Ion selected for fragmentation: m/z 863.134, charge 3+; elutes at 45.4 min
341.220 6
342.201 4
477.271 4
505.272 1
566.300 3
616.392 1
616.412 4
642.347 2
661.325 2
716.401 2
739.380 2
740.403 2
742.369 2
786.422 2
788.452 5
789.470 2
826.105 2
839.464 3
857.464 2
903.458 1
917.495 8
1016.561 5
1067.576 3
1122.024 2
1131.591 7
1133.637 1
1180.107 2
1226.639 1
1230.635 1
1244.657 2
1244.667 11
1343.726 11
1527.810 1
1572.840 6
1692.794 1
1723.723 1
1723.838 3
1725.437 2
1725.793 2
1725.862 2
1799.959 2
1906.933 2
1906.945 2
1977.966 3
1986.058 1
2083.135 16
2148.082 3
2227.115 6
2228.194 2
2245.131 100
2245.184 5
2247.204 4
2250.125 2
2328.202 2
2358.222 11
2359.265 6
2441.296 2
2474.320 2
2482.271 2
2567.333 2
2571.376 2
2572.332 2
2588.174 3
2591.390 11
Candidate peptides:
#1 LDIYPTKVEGQVIN[+0.9840]VEGN[+0.9840]DKILK | 99%
Theoretical neutral mass: 2586.3793 Da
Matched intensity: 35%
Bonds covered: 14 of 22
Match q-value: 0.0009
Observed mass: 2586.380 Da
Order not fixed by the main ion series: T6-Q11, G17-N18, D19-I21
Explained peaks:
341.220 int. QVI
342.201 b_3+
477.271 a_4+
505.272 b_4+
566.300 y_10++
616.412 y_5+
786.422 b_14++
788.452 y_7+
857.464 parent-NH3+++
917.495 y_8+
1016.561 y_9+
1131.591 y_10+
1226.639 b_11-H2O+
1244.657 b_11+
1244.667 y_11+
1343.726 b_12+
1799.959 b_16+
1986.058 y_18+
2083.135 y_19+
2228.194 y_20-H2O+
2328.202 b_21+
2359.265 y_21+
2441.296 b_22+
2474.320 y_22+

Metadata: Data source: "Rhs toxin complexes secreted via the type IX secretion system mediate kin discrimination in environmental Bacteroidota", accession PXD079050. The sample is from Chryseobacterium nematophagum. The study asks how Rhs toxin complexes (RtnA, RtnB, RtnC) of Chryseobacterium nematophagum are secreted and whether secretion depends on the type IX secretion system. Culture supernatant proteins (secretomes) from wild type and a T9SS mutant were compared by label-free proteomics, three replicates each. Sample conditions: material: culture supernatant (secreted proteins); genotype: wild type; time: overnight culture; extract: TCA precipitation. For digestion, trypsin was used. What were the spectra measured on? timsTOF HT.